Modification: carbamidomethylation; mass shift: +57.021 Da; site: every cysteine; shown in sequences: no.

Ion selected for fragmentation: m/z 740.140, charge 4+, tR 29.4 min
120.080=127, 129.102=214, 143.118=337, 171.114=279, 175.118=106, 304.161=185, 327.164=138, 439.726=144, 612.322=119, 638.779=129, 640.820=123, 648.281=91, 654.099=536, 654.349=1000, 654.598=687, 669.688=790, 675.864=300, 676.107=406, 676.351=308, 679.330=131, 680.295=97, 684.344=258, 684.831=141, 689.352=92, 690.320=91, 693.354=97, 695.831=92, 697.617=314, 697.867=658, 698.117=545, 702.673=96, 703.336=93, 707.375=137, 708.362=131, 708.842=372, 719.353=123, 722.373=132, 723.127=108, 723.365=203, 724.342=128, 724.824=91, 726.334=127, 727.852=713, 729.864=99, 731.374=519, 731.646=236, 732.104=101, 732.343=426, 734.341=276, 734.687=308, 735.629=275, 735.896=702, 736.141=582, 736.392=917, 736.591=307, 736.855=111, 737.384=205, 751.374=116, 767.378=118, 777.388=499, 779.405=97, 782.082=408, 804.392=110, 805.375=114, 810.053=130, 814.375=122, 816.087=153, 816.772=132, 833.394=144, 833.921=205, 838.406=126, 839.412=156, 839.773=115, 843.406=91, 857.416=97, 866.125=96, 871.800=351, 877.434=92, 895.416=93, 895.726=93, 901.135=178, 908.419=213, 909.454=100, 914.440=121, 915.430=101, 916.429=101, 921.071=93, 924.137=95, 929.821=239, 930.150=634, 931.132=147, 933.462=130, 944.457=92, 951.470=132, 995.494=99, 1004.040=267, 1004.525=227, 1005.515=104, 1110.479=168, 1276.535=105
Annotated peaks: a2 143.118, b2 171.114, y1 175.118, b4-H2O 327.164, y18³⁺ 669.688, y26⁴⁺ 697.617, y26⁴⁺ iso1 697.867, y26⁴⁺ iso2 698.117, y19³⁺ 707.375, b15²⁺ 722.373, precursor-H2O⁴⁺ 735.629, precursor-NH3⁴⁺ 735.896, precursor-NH3⁴⁺ iso1 736.141, y20³⁺ 736.392, b8 751.374, y21³⁺ 782.082, b9 838.406, y24³⁺ 871.800, y26³⁺ 929.821, y26³⁺ iso1 930.150, b10-H2O 933.462, y18²⁺ 1004.040
ID: AVSSPATHSLPPSNPCRLTPTLSSARPR, probability 90%
Chemical formula: C125H209N41O40S
Monoisotopic mass: 2956.5301 Da
Residues whose order the peaks leave open: A1-V2, P5-T7, P11-P15, C16-P27

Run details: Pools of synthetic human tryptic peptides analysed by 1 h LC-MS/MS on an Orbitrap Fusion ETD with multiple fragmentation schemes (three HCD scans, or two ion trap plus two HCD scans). Recorded for this sample: run type: standard. Fragmentation mode: HCD. Origin: chemical peptide synthesis.